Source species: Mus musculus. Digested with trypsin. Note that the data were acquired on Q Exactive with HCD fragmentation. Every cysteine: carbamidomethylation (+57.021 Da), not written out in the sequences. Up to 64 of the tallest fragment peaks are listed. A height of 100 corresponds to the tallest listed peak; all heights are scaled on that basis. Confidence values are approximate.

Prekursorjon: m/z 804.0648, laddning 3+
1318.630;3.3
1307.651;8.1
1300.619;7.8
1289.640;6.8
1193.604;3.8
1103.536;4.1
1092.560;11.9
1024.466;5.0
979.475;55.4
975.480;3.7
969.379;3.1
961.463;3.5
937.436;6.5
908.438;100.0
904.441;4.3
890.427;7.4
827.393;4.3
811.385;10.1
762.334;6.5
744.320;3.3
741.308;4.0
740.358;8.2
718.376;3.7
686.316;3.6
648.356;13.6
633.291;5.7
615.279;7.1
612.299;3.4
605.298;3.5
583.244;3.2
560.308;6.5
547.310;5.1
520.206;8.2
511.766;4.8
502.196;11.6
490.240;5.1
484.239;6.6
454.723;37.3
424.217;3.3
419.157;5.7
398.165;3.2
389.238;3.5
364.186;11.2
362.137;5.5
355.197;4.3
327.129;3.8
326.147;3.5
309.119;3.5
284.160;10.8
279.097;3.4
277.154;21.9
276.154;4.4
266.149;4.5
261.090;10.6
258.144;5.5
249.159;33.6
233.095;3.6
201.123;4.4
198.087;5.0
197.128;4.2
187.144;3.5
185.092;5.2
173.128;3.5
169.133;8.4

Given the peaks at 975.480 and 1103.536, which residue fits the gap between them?
gap=128.056; residue=glutamine (Q); residue mass=128.059

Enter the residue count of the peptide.
It contains 24 residues.

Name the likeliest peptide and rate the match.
{"YLSPVSAEGAQGGTIAPM(diox)TGTIEK": "90%"}

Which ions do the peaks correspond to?
169.13,int PV-CO
173.13,int LS-CO
185.09,int SP
197.13,int PV
201.12,int LS
233.10,int PM(diox)-CO
249.16,a2
258.14,y2-H2O
261.09,int PM(diox)
266.15,int SPV-H2O
276.15,y2
277.15,b2
284.16,int SPV
355.20,int PVSA
362.14,int PM(diox)T
364.19,b3
389.24,y3
419.16,int PM(diox)TG
454.72,y8^2
484.24,int PVSAE
490.24,y9^2
520.21,int PM(diox)TGT
547.31,y5
560.31,b5
633.29,int PM(diox)TGTI
648.36,y6
718.38,b7
811.39,y7
890.43,y8-H2O
904.44,b9
908.44,y8
961.46,y9-H2O
975.48,b10
979.48,y9
1092.56,y10
1103.54,b11
1193.60,y11
1289.64,y13-H2O
1300.62,b14-H2O
1307.65,y13
1318.63,b14

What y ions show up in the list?
y2, y3, y5, y6, y7, y8, y9, y10, y11 and y13.

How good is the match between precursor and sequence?
Theory gives m/z 804.0651; the error is then -0.3 ppm.

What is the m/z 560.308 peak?
It is b5 at m/z 560.308: the first 5 residues (YLSPV), charge 1+.